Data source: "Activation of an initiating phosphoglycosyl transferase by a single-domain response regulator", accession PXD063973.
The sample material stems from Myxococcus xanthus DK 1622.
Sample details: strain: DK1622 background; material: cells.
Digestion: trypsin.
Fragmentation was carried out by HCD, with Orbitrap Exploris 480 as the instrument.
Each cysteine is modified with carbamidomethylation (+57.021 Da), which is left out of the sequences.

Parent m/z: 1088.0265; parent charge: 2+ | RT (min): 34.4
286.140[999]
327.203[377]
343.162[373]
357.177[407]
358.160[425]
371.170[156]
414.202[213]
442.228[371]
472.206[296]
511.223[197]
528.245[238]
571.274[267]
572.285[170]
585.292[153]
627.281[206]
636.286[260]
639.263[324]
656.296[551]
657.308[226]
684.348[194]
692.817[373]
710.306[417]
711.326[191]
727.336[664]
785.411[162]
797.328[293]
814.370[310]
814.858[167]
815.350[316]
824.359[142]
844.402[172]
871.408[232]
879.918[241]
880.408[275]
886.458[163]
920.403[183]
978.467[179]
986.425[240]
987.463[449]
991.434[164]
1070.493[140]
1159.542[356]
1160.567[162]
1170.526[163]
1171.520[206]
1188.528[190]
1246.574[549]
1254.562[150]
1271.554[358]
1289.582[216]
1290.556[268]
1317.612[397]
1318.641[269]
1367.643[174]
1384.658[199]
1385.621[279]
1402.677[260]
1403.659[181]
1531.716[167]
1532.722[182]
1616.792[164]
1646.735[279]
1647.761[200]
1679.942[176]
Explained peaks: 286.140 b3 +DVA; 357.177 b4 +A; 414.202 b5 +G; 528.245 b6 +N; 656.296 b7 +Q; 727.336 b8 +A; 814.370 b9 +S; 871.408 b10 +G; 986.425 b11 +D; 1188.528 b13 +TT; 1289.582 b14 +T; 1402.677 b15 +L; 1531.716 b16 +E; 1646.735 b17 +D; 511.223 b6-NH3; 639.263 b7-NH3; 710.306 b8-NH3; 797.328 b9-NH3; 1170.526 b13-H2O; 1271.554 b14-H2O; 1384.658 b15-H2O; 1385.621 b15-NH3; 327.203 LNV internal; 343.162 DLN internal; 358.160 LED internal; 371.170 AGNQ internal; 472.206 EDLN internal; 1171.520 b13-H2O 13C; 1532.722 b16 13C
Call: DVAAGNQASGDTTTLEDLNVLA
Probability correct: 99%
Modifications: none
Formula: C89H147N25O38
Theoretical neutral mass: 2174.0339 Da
Explained intensity: 53%
Backbone bonds with an ion: 14 of 21
From protein: Acetyl-coenzyme A synthetase (acsA, Q1D984)
Organism: Myxococcus xanthus
Neutral mass: 2174.038 Da
Residues whose order the peaks leave open: D1-A3, L18-A22